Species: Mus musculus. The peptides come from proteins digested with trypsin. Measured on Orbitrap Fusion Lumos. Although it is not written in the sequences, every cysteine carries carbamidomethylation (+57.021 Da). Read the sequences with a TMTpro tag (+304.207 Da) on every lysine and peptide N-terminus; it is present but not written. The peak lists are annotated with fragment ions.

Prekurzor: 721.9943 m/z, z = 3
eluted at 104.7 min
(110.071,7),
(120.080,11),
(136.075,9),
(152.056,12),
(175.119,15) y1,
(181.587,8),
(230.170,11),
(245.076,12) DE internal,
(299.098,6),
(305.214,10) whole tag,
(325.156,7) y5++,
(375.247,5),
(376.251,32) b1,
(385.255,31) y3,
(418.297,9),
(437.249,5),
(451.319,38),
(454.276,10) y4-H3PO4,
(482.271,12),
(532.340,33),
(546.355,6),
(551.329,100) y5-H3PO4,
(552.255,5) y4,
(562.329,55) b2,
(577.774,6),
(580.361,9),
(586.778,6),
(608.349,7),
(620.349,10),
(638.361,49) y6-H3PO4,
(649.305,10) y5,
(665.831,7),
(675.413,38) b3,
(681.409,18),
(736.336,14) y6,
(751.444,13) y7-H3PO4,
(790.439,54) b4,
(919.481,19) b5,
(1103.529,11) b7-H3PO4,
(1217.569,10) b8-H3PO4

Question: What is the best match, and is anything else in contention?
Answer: AWLDEDS(+79.97)NLSPS(+79.97)PLR, probability 99%